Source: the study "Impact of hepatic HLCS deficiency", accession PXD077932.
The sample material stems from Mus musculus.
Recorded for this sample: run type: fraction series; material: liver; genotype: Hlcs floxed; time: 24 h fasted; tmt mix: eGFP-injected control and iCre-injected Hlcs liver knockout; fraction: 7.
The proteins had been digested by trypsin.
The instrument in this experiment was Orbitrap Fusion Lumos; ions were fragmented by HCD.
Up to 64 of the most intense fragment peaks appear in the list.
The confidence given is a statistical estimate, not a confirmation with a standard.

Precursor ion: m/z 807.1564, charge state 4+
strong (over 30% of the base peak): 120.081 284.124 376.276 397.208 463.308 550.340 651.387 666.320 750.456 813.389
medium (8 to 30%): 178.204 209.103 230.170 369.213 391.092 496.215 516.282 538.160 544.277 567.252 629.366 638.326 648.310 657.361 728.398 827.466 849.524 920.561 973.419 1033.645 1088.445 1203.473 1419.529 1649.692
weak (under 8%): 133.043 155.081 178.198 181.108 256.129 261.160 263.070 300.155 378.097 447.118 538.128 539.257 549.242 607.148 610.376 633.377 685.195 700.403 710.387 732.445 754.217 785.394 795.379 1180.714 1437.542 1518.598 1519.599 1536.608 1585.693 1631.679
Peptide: HATGEAVFC[Carbamidomethyl]DDM[Oxidation]SVLPGELFLAVVTSSK[TMT6plex]
ID confidence: 0.99
Alternatives: none in contention
Modifications: carbamidomethylation on C9, oxidation on M12 and a TMT 6/10/11-plex tag on K28; Elemental formula: C139[13C]4H226N33[15N]O46S2; Theoretical neutral mass: 3224.5936 Da; Mass error: +0.9 ppm; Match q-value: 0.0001; Protein match: Aldehyde oxidase 3 (Aox3, G3X982); Protein's organism: Mus musculus; Residues the ladder does not order: H1-A2, T3-E5, M12-S13, P16-L19
Explained peaks: y4 at 651.387, b7 at 666.320, y3 at 550.340, y5 at 750.456, y2 at 463.308, PGE internal at 284.124, y1 at 376.276, LPGE internal at 397.208, b8 at 813.389, Imm-F at 120.081, y6 at 849.524, b6 at 567.252, y7 at 920.561, b11 at 1203.473, PGELF internal at 544.277, b15 at 1649.692, PGELFL internal at 657.361, intact tag at 230.170, b2 at 209.103, b9 at 973.419, a7 at 638.326, FC[Carbamidomethyl]DD internal at 538.160, b10 at 1088.445, b13-H2O at 1419.529, b5 at 496.215, b7-H2O at 648.310, y8 at 1033.645, C[Carbamidomethyl]DD internal at 391.092, b14 at 1536.608, a8 at 785.394, b15-CH4SO at 1585.693, PG internal at 155.081, y9 at 1180.714, C[Carbamidomethyl]DDM[Oxidation] internal at 538.128, LF internal at 261.160, b14-H2O 13C at 1519.599, b13 at 1437.542, b15-H2O at 1631.679, b8-H2O at 795.379, b14-H2O at 1518.598, a6 at 539.257, y4-H2O at 633.377, Imm-C(cam) at 133.043, EAV internal at 300.155, b6-H2O at 549.242, a2 at 181.108, y5-H2O at 732.445, DM[Oxidation] internal at 263.070, DDM[Oxidation] internal at 378.097